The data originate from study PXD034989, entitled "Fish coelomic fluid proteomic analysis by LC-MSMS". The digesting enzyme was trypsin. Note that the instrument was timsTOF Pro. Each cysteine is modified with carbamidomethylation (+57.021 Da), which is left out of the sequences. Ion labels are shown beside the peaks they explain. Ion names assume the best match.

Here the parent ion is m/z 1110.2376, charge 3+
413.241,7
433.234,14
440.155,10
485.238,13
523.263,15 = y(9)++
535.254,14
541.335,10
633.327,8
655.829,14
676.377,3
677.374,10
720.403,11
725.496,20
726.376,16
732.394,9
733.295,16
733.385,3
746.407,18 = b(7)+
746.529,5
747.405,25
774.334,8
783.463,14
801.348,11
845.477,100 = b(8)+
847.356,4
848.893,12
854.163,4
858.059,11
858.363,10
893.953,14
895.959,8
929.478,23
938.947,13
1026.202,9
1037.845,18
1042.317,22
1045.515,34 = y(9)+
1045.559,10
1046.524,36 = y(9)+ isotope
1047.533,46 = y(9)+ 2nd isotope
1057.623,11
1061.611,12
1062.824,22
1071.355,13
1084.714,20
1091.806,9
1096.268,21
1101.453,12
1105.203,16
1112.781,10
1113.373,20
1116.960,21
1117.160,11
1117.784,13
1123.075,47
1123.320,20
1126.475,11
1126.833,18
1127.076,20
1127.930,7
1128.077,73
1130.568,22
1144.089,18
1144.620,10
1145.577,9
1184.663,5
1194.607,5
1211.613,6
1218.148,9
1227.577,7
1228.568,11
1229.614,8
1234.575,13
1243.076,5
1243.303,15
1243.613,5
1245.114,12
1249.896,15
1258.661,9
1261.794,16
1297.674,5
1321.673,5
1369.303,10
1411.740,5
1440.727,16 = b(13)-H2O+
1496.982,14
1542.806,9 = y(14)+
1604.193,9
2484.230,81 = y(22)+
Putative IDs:
  VIVAEYAVPIQDCTNIAVDIVPPSLEDM(+15.99)LK [60%]
Observed mass: 3327.691 Da